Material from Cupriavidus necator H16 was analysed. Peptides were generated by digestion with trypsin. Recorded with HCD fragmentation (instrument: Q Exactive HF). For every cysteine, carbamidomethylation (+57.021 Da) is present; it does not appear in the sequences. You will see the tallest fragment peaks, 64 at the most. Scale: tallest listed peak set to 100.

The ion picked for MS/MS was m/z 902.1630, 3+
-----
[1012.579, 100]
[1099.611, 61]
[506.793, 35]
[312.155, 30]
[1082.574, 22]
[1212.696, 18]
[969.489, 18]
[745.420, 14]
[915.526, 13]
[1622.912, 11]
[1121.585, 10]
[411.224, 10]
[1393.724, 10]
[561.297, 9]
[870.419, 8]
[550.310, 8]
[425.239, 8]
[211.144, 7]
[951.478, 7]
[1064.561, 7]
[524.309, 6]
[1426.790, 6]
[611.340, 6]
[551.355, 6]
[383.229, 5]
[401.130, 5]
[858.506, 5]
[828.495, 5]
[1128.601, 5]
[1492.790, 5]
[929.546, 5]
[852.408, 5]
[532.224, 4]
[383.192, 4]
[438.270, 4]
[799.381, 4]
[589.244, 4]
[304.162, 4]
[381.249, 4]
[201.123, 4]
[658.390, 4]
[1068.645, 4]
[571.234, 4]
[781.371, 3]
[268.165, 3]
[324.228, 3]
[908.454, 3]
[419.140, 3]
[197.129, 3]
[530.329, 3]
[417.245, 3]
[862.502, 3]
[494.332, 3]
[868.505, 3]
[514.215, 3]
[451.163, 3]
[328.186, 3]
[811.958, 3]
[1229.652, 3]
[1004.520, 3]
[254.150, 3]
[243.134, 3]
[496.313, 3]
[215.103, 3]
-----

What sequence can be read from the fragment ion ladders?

The neutral mass of the precursor (m/z 902.1630, 3+) is 2703.467 Da.

y ladder as read from the C-terminus, with water plus a proton (19.018) as the base:
y2 304.162: +285.144 = a gap that could be E + R, or V + W
y3 417.245: +113.083 = L/I
y4 530.329: +113.084 = L/I
y5 658.390: +128.061 = Q
y6 745.420: +87.030 = S
y7 858.506: +113.086 = L/I
y8 915.526: +57.020 = G
y9 1012.579: +97.053 = P
y10 1099.611: +87.032 = S
y11 1212.696: +113.085 = L/I
y13 1426.790: +214.094 = a gap that could be D + V
y15 1622.912: +196.122 = a gap that could be P + V
Last y ion to whole peptide (MH+): 1081.56 = residues left unassigned

Start at 1.007 (a proton) and follow the b series from the N-terminus:
b? 419.140: +418.133 = residues left unassigned
b? 532.224: +113.084 = L/I
b? 589.244: +57.020 = G
b? 799.381: +210.137 = a gap that could be L/I + P
b? 870.419: +71.038 = A
b? 969.489: +99.070 = V
b? 1082.574: +113.085 = L/I
b? 1393.724: +311.150 = residues left unassigned
b? 1492.790: +99.066 = V

Between the cleavages of b 1393.724 and y 1426.790, by the precursor mass: 115.03 = D

From these steps alone: {418.133}LG{210.137}AVL{196.122}DVLSPGLSQLL{285.144}. Leu and Ile weigh the same, so both are written L.

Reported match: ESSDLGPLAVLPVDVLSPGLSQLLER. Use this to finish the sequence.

ESSD accounts for the 418.133 gap (calc. 418.134).
PL accounts for the 210.137 gap (calc. 210.137).
PV accounts for the 196.122 gap (calc. 196.121).
ER accounts for the 285.144 gap (calc. 285.144).
The peptide's calculated mass is 2703.469 Da.

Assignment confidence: 99%
Explained peaks: internal PV 197.129, internal LS 201.123, internal PL 211.144, internal VD 215.103, internal LE 243.134, internal LGP 268.165, y2 304.162, internal PVD 312.155, internal DVL 328.186, internal LGPL 381.249, internal DLGP 383.192, b4-H2O 401.130, internal PVDV 411.224, y3 417.245, b4 419.140, internal LPVD 425.239, internal PLAVL 494.332, y9++ 506.793, b5-H2O 514.215, internal PVDVL 524.309, y4 530.329, b5 532.224, y10++ 550.310, b6-H2O 571.234, b6 589.244, internal PVDVLS 611.340, y5 658.390, y6 745.420, b8-H2O 781.371, b8 799.381, y15++ 811.958, b9-H2O 852.408, y7 858.506, y16++ 868.505, b9 870.419, y8 915.526, b10-H2O 951.478, b10 969.489, y9 1012.579, b11-H2O 1064.561, b11 1082.574, y10 1099.611, y11 1212.696, b14 1393.724, y13 1426.790, b15 1492.790, y15 1622.912